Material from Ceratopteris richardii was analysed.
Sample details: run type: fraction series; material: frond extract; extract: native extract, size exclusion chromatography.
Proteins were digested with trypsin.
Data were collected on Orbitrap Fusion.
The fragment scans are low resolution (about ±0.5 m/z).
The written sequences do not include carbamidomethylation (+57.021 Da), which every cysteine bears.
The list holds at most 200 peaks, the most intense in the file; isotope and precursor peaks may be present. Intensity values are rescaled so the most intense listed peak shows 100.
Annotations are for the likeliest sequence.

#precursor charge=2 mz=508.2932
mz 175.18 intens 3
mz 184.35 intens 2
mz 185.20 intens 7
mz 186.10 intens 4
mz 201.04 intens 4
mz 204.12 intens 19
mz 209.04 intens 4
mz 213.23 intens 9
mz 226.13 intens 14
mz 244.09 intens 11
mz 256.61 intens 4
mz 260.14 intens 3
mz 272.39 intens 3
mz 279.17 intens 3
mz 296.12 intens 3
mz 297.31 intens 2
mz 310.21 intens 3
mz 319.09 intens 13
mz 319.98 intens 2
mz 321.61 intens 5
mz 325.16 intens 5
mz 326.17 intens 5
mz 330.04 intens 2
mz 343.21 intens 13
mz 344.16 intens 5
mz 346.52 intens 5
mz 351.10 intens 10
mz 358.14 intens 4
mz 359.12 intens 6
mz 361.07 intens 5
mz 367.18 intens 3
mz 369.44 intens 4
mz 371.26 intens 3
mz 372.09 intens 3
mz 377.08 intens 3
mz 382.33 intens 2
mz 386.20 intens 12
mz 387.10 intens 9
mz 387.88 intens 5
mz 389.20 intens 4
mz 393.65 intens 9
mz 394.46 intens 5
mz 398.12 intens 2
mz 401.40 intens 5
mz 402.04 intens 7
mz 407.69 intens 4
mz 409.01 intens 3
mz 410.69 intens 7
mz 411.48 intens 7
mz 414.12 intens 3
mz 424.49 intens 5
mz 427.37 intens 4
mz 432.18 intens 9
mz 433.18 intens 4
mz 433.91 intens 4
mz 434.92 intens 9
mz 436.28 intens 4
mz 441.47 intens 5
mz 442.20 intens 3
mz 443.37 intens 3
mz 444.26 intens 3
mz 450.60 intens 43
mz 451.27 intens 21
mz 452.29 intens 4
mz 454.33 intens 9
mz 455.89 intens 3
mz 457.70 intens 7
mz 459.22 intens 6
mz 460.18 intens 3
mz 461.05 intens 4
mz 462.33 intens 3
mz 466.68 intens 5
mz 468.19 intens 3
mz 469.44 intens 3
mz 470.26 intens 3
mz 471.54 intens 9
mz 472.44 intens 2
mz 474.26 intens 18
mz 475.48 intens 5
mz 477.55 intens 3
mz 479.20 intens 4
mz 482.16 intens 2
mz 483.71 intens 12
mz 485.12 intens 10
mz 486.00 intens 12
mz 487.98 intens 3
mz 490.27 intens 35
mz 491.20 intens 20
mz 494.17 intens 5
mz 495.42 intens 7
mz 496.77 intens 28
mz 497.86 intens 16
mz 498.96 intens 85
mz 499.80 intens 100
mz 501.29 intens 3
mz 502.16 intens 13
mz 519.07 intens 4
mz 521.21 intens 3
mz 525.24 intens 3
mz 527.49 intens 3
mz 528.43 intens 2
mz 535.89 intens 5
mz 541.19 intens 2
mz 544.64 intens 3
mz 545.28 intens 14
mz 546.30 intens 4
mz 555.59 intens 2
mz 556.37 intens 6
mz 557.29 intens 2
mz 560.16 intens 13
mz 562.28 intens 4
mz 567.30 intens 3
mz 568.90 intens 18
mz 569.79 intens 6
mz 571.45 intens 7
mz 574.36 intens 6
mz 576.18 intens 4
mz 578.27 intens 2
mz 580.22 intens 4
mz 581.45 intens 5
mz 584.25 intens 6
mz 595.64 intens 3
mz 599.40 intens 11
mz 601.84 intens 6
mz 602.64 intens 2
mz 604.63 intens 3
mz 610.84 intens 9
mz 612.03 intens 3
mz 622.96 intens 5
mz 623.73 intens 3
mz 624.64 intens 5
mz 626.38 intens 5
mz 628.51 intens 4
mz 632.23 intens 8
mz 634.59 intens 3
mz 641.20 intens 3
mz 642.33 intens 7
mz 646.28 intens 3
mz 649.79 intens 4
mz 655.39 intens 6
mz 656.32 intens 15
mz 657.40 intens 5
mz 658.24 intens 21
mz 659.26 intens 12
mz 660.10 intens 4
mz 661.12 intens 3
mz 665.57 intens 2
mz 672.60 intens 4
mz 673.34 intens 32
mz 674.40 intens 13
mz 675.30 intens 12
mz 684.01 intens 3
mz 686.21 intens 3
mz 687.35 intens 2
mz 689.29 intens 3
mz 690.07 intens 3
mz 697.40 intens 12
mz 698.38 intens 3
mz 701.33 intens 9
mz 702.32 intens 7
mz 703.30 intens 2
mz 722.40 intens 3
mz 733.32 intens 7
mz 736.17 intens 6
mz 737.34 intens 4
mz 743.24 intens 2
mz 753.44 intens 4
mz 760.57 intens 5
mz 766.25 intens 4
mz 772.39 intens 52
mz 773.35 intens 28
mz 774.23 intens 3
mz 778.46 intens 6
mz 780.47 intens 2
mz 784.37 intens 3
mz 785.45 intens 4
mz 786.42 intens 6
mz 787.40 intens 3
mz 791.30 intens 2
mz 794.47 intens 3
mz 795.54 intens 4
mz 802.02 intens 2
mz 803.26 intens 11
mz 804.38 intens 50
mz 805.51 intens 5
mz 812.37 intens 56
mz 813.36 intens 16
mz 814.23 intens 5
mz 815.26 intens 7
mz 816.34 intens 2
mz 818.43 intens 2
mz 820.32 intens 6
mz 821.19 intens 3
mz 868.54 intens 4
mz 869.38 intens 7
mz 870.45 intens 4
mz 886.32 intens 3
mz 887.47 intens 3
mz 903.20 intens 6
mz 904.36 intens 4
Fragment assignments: y2 at 204.12, y3 at 319.09, y4 at 432.18, y5 at 545.28, y6 at 673.34, y7 at 772.39, y8(2+) at 450.60, b2 at 244.09, b3 at 343.21, b5 at 584.25, b6 at 697.40, b7 at 812.37, b8 at 869.38, y6-NH3 at 656.32, b2-H2O at 226.13, b3-H2O at 325.16, parent-H2O(2+) at 498.96, y4 M+1 at 433.18, y5 M+1 at 546.30, y6-NH3 M+1 at 657.40, y6 M+1 at 674.40, b6 M+1 at 698.38, y7 M+1 at 773.35, b7 M+1 at 813.36, b8 M+1 at 870.45
Rank 1: DKVQLLDGK (very strong)
Formula: C44H78N12O15
Precursor error: +0.9 ppm
Share of listed intensity explained: 30%
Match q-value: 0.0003
Protein match: Sucrose-phosphatase (KP509_13G044300, A0A8T2TF24)
Location: 268-276